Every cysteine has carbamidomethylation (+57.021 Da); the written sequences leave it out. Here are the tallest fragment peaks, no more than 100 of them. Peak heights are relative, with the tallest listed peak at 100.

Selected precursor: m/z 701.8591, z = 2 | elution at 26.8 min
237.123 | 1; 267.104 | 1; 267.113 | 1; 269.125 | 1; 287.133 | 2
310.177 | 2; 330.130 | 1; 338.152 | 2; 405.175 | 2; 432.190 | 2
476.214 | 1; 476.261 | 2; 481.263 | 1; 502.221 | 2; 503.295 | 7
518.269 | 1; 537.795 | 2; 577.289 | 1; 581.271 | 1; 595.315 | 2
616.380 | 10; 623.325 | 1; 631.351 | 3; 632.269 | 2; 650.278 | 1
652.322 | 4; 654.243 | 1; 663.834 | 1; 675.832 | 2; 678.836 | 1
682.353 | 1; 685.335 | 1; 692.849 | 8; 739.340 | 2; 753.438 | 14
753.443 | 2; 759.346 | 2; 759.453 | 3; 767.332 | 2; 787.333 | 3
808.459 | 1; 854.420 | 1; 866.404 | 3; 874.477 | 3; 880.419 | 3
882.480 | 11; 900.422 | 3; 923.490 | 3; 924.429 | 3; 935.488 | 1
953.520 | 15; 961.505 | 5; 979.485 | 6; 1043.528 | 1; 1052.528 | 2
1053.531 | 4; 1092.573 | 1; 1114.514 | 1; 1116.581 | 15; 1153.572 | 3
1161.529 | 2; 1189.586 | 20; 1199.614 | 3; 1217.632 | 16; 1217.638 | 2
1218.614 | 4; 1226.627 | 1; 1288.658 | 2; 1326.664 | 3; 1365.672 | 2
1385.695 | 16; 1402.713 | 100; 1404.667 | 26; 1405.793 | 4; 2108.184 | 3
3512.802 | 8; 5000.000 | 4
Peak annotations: 269.13 = b3-H2O; 287.13 = b3; 432.19 = b4-H2O; 503.30 = y4; 616.38 = y5; 632.27 = b6-H2O; 650.28 = b6; 692.85 = p-H2O 2+; 753.44 = y6; 759.35 = a7; 787.33 = b7; 882.48 = y7; 900.42 = b8; 953.52 = y8; 1116.58 = y9; 1199.61 = y10-H2O; 1217.63 = y10; 1402.71 = p
Best candidate: GQTYAEHLQLSR, probability 0.99
Theoretical neutral mass: 1401.7001 Da; Precursor mass error: +2.5 ppm; Share of listed intensity explained: 53%; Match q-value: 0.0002; Observed mass: 1401.704 Da

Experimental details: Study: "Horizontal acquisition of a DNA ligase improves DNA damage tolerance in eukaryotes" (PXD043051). Species sampled: Adineta vaga. The digest was prepared with trypsin. Which instrument? timsTOF Pro.